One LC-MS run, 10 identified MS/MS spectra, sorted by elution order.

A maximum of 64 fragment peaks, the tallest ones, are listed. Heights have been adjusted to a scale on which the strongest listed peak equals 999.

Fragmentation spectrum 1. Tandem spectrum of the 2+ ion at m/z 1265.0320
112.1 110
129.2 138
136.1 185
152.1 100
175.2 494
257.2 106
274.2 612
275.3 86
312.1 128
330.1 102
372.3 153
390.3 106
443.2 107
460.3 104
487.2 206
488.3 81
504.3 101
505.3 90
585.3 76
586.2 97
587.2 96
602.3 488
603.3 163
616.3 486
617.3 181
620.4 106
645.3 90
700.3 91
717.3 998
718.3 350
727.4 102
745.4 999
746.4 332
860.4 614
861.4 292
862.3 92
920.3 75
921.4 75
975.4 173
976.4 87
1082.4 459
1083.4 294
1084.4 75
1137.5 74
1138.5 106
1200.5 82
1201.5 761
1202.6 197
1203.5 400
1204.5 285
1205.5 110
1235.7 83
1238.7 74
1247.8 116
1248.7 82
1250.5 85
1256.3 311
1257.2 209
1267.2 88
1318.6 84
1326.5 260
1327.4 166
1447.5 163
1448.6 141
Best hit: SKRDDDSYDEDVEDDEGVGEVR - very high
Monoisotopic mass: 2528.0423 Da
Protein match: Cell division protein ZipA (zipA, Q8X492)
Stretches of unproven order: S1-R3, S7-D9, V12-E13, G17-V18, G19-E20
Ions assigned:
m/z 136.1: immonium Y
m/z 175.2: y1
m/z 257.2: y2-NH3
m/z 274.2: y2
m/z 372.3: b3
m/z 443.2: y4-NH3
m/z 460.3: y4
m/z 487.2: b4
m/z 488.3: b4 13C
m/z 585.3: b5-NH3
m/z 602.3: b5 or y11^2
m/z 616.3: y6
m/z 617.3: y6 13C
m/z 700.3: b6-NH3
m/z 717.3: b6
m/z 718.3: b6 13C
m/z 727.4: y7-H2O
m/z 745.4: y7
m/z 746.4: y7 13C
m/z 860.4: y8
m/z 861.4: y8 13C
m/z 975.4: y9
m/z 976.4: y9 13C
m/z 1082.4: b9
m/z 1083.4: b9 13C
m/z 1203.5: y11
m/z 1204.5: y11 13C
m/z 1256.3: precursor-H2O^2
m/z 1318.6: y12
m/z 1326.5: b11
m/z 1327.4: b11 13C
m/z 1447.5: y13
m/z 1448.6: y13 13C

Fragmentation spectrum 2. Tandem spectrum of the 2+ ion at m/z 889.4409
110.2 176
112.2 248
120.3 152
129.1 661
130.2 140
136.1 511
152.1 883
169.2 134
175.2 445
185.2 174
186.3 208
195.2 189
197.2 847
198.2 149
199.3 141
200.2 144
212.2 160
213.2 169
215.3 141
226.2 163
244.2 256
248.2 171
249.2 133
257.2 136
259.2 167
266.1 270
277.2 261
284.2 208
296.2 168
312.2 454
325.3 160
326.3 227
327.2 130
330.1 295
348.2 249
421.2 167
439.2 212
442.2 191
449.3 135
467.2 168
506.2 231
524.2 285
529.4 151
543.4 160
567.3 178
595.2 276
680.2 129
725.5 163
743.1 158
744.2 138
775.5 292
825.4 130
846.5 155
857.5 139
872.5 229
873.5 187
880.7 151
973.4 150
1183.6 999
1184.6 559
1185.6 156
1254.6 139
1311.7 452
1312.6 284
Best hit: EEAHGAPLGEEEVALAR - very high
Monoisotopic mass: 1776.8642 Da
Protein match: Transketolase 2 (tktB, P33570)
Stretches of unproven order: P7-E12, V13-A16
Ions assigned:
m/z 175.2: y1
m/z 259.2: b2
m/z 312.2: b3-H2O
m/z 330.1: b3
m/z 439.2: a4
m/z 449.3: b4-H2O
m/z 467.2: b4
m/z 506.2: b5-H2O
m/z 524.2: b5
m/z 529.4: y5
m/z 567.3: a6
m/z 595.2: b6
m/z 880.7: precursor-H2O^2
m/z 973.4: y9 or b10-H2O
m/z 1183.6: y11
m/z 1184.6: y11 13C
m/z 1254.6: y12
m/z 1311.7: y13
m/z 1312.6: y13 13C

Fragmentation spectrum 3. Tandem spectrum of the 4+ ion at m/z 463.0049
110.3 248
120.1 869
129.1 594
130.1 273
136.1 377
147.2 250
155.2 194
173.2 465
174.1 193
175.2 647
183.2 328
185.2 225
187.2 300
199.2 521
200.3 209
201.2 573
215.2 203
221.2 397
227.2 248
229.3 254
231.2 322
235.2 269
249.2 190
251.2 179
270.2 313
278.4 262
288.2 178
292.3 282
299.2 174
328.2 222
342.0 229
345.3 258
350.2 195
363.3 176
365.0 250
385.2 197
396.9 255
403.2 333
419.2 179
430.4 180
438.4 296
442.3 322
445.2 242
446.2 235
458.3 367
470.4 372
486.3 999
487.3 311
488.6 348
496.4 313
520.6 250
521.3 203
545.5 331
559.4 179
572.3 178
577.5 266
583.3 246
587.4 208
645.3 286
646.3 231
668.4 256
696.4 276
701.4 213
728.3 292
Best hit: LRDTPILTFM[Oxidation]NKLDR - very high
Monoisotopic mass: 1847.9928 Da
Protein match: Peptide chain release factor 3 (prfC, P0A7I6)
Stretches of unproven order: L1-R2, D3-T4, L7-T8, F9-M10, N11-K12, L13-D14
Ions assigned:
m/z 120.1: immonium F
m/z 175.2: y1
m/z 270.2: b2
m/z 292.3: b5^2
m/z 385.2: b3 or y3-H2O
m/z 403.2: y3
m/z 470.4: y7^2
m/z 486.3: b4
m/z 487.3: b4 13C
m/z 577.5: y9^2
m/z 583.3: b5
m/z 645.3: y5
m/z 668.4: a6
m/z 696.4: b6

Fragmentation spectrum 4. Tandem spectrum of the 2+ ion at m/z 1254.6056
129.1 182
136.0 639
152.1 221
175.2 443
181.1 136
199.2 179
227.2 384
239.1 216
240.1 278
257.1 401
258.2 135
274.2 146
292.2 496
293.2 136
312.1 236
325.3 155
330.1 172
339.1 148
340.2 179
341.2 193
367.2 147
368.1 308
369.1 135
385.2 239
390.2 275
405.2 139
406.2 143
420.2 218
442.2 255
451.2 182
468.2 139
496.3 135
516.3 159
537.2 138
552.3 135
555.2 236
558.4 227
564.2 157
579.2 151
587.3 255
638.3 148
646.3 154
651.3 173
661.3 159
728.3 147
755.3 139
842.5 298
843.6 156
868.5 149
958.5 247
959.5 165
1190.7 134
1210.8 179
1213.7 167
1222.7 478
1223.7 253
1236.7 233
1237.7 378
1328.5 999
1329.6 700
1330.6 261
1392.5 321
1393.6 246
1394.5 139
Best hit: ILYQQQQTLPSADELENM[Oxidation]TNR - high
Monoisotopic mass: 2507.1962 Da
Protein match: Mechanosensitive channel MscK (mscK, P77338)
Stretches of unproven order: Y3-Q5, Q6-L9, S11-E16, M18-N20
Ions assigned:
m/z 136.0: immonium Y
m/z 175.2: y1
m/z 199.2: a2
m/z 227.2: b2
m/z 390.2: y3 or b3
m/z 537.2: y4
m/z 646.3: b5
m/z 651.3: y5
m/z 1213.7: b10
m/z 1392.5: y12
m/z 1393.6: y12 13C

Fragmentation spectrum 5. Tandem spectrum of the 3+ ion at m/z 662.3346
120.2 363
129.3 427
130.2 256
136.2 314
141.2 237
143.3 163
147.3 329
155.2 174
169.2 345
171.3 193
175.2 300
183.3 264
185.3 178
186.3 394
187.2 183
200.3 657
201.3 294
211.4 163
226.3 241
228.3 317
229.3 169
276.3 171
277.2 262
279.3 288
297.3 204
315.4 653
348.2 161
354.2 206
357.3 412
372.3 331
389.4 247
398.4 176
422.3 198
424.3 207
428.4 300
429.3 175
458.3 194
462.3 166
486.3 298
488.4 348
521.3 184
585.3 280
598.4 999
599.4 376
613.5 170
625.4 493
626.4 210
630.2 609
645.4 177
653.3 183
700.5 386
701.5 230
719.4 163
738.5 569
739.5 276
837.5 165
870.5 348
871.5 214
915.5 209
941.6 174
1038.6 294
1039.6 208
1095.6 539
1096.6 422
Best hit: ANQGIM[Oxidation]EFVEM[Oxidation]FKAPIK - high
Monoisotopic mass: 1983.9798 Da
Protein match: Serine/threonine kinase YeaG (yeaG, P0ACY5)
Stretches of unproven order: A1-N2, Q3-K13, P15-I16
Ions assigned:
m/z 120.2: immonium F
m/z 129.3: y1-H2O
m/z 147.3: y1
m/z 169.2: b2-NH3
m/z 186.3: b2
m/z 297.3: b3-NH3
m/z 354.2: b4-NH3
m/z 357.3: y3
m/z 428.4: y4
m/z 613.5: y10^2 or b6-H2O

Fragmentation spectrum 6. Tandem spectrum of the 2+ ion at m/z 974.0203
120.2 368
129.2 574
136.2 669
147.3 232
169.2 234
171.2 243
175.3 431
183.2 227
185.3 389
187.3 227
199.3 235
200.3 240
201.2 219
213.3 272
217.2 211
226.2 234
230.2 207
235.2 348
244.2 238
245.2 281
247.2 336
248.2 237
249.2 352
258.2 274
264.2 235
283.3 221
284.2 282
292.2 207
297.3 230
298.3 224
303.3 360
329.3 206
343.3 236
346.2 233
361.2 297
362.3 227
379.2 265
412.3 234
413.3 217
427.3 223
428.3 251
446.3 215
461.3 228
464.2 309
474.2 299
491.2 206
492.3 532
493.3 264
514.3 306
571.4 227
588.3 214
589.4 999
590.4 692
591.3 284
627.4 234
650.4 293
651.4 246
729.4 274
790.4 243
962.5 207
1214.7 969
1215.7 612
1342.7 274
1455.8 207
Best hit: SM[Oxidation]SGIIQPLTIYGPQGIR - high
Monoisotopic mass: 1946.0295 Da
Protein match: Ribonuclease BN (rbn, Q8XCZ0)
Stretches of unproven order: S1-M2, S3-G4, P8-I11, G13-I17
Ions assigned:
m/z 136.2: immonium Y
m/z 175.3: y1
m/z 217.2: b2-H2O
m/z 235.2: b2
m/z 361.2: b4-H2O
m/z 379.2: b4
m/z 464.2: a5
m/z 474.2: b5-H2O
m/z 492.3: b5
m/z 627.4: y6
m/z 790.4: y7
m/z 1214.7: y11
m/z 1215.7: y11 13C
m/z 1342.7: y12
m/z 1455.8: y13

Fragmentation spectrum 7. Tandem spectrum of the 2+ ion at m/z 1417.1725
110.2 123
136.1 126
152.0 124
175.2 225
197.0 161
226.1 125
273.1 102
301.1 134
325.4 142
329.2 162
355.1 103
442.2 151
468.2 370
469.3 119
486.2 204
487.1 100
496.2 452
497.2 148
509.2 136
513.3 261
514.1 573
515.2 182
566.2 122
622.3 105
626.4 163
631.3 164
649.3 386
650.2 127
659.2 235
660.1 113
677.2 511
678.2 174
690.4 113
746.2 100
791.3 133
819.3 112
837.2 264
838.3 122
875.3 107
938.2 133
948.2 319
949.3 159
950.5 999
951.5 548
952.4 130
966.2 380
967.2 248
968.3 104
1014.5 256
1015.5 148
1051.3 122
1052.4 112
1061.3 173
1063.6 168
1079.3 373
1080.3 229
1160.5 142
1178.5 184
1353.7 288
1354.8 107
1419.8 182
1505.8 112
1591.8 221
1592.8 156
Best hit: EC[Carbamidomethyl]SHYC[Carbamidomethyl]ELVSSPEQIPQVLAIAM[Oxidation]R - high
Monoisotopic mass: 2832.3245 Da
Protein match: Pyruvate dehydrogenase [ubiquinone] (poxB, P07003)
Stretches of unproven order: E1-H4, S10-I15, P16-V18, L19-M23
Ions assigned:
m/z 136.1: immonium Y
m/z 175.2: y1
m/z 486.2: a4
m/z 496.2: b4-H2O
m/z 497.2: b4-H2O 13C
m/z 514.1: b4
m/z 515.2: b4 13C
m/z 649.3: a5
m/z 659.2: b5-H2O
m/z 660.1: b5-H2O 13C
m/z 677.2: b5
m/z 678.2: b5 13C
m/z 690.4: y6
m/z 819.3: b6-H2O
m/z 837.2: b6
m/z 838.3: b6 13C
m/z 938.2: a7
m/z 948.2: b7-H2O
m/z 949.3: b7-H2O 13C
m/z 966.2: b7
m/z 967.2: b7 13C
m/z 1014.5: y9
m/z 1015.5: y9 13C
m/z 1061.3: b8-H2O
m/z 1079.3: b8
m/z 1080.3: b8 13C
m/z 1160.5: y20^2 or b9-H2O
m/z 1178.5: b9

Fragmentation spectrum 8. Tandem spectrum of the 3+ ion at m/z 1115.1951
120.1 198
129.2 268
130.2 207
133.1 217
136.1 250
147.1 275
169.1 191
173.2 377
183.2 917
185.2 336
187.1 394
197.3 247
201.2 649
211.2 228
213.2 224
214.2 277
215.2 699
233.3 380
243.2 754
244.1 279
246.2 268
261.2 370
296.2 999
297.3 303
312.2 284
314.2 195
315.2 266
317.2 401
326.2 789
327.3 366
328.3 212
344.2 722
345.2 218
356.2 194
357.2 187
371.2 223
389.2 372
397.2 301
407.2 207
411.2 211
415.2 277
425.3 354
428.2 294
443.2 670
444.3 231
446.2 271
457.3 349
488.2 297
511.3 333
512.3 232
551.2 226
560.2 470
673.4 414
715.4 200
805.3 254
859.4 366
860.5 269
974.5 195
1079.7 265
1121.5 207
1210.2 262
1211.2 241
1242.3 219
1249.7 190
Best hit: VTLELSGC[Carbamidomethyl]PIDADGFC[Carbamidomethyl]PM[Oxidation]DKFDSVLNEAVK - very high
Monoisotopic mass: 3342.5458 Da
Protein match: Glucose-1-phosphatase (agp, P19926)
Stretches of unproven order: V1-T2, L5-D19, S23-V24
Ions assigned:
m/z 120.1: immonium F
m/z 147.1: y1
m/z 173.2: a2
m/z 201.2: b2
m/z 246.2: y2
m/z 296.2: b3-H2O
m/z 314.2: b3
m/z 317.2: y3
m/z 415.2: a4
m/z 428.2: y4-H2O
m/z 443.2: b4
m/z 444.3: b4 13C
m/z 446.2: y4
m/z 560.2: y5
m/z 673.4: y6
m/z 859.4: y8
m/z 974.5: y9
m/z 1121.5: y10
m/z 1249.7: y11

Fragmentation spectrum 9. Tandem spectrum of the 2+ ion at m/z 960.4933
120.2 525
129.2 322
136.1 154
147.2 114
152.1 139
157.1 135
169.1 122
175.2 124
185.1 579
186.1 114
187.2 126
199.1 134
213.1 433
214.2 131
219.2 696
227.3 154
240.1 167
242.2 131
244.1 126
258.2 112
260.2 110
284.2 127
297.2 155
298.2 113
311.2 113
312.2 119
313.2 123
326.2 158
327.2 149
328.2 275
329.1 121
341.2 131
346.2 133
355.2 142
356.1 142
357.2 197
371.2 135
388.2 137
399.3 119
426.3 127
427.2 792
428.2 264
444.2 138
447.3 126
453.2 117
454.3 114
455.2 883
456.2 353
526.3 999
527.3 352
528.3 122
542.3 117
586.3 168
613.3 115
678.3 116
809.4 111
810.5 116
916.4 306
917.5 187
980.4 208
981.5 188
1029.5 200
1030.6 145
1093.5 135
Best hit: [Gln->pyro-Glu]-QPFVASTLLGATTM[Oxidation]DQLK - very high
Monoisotopic mass: 1918.9710 Da
Protein match: Protein tas (tas, P0A9T4)
Stretches of unproven order: Q1-V4, T7-L8, G10-D15
Ions assigned:
m/z 120.2: immonium F
m/z 129.2: y1-H2O
m/z 147.2: y1
m/z 242.2: y2-H2O
m/z 260.2: y2
m/z 328.2: a3
m/z 371.2: y3-NH3
m/z 388.2: y3
m/z 427.2: a4
m/z 455.2: b4
m/z 456.2: b4 13C
m/z 526.3: b5
m/z 527.3: b5 13C
m/z 613.3: b6
m/z 809.4: b8-H2O
m/z 810.5: b8-NH3
m/z 980.4: y9
m/z 1093.5: y10

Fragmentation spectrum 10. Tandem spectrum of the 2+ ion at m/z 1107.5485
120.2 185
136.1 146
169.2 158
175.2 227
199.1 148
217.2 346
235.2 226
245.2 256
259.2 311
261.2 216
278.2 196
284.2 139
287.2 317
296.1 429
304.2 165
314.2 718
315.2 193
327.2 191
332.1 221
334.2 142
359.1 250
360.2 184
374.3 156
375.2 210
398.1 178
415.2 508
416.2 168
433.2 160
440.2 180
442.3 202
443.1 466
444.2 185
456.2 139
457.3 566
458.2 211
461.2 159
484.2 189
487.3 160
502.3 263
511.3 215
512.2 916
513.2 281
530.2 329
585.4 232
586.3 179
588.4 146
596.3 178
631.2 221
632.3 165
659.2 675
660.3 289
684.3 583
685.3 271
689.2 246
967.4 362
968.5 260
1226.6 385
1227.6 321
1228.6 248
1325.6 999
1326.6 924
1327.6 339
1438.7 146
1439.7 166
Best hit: [Gln->pyro-Glu]-QSPFSFVLPFNPADVQPNAR - very high
Monoisotopic mass: 2213.0906 Da
Protein match: Glycoprotein/polysaccharide metabolism (ybaY, A0A9Q7EEM7)
Stretches of unproven order: Q1-S2, F6-V7, P9-N11, P12-D14, N18-A19
Ions assigned:
m/z 120.2: immonium F
m/z 175.2: y1
m/z 199.1: b2
m/z 278.2: b3-H2O
m/z 296.1: b3
m/z 360.2: y3
m/z 415.2: a4
m/z 440.2: y4-NH3
m/z 443.1: b4
m/z 444.2: b4 13C
m/z 457.3: y4
m/z 458.2: y4 13C
m/z 512.2: b5-H2O
m/z 530.2: b5
m/z 585.4: y5
m/z 659.2: b6-H2O
m/z 684.3: y6
m/z 685.3: y6 13C
m/z 967.4: y9
m/z 1325.6: y12
m/z 1326.6: y12 13C
m/z 1438.7: y13

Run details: Species sampled: Escherichia coli. Overnight Mueller-Hinton II broth cultures pelleted; lysis in deoxycholate buffer with heat and sonication, reduction, alkylation, acetone precipitation, trypsin digestion; nano-LC C18 90-min gradient, Orbitrap Fusion Lumos DDA, HCD with ion trap MS/MS. Sample conditions: material: cell pellet; medium: Mueller-Hinton II broth; time: overnight culture. Protein cleavage by trypsin. Acquired on Orbitrap Fusion Lumos with HCD. Expect fragment mass errors of up to 0.5 m/z.